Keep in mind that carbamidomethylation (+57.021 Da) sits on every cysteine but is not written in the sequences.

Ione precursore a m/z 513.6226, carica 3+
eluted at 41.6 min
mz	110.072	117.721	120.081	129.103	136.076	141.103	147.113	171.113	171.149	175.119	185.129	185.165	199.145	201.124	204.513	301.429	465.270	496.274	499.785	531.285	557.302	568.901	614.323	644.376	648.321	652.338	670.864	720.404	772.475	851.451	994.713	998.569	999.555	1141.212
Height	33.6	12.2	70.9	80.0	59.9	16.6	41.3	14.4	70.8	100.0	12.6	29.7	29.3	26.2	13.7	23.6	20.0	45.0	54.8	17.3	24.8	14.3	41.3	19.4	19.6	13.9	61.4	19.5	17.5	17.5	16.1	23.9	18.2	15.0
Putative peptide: VVINDPEKLDQIR
ID confidence: 0.99
Alternative assignments: none in contention
Chemical formula: C67H115N19O22
Precursor error: -0.3 ppm
Intensity explained: 48%
Bond coverage: 9 of 12
From protein: T-complex protein 1 subunit alpha (tcp1, Q9W792)
Residues: 253-265
Organism: Danio rerio
Precursor neutral mass: 1537.846 Da
Specificity: one end was not made by the enzyme
Residues the ladder does not order: P6-E7, D10-I12
Peak identities:
y1: 175.119
y4: 531.285
y5: 644.376
y6: 772.475
y8: 998.569
y8 2+: 499.785
y9 2+: 557.302
y10 2+: 614.323
y11 2+: 670.864
y12 2+: 720.404
b2: 199.145
b9-NH3 2+: 496.274
a2: 171.149

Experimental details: The biological material was derived from Danio rerio. Proteins were cut into peptides with trypsin. Measured on Q Exactive HF (HCD).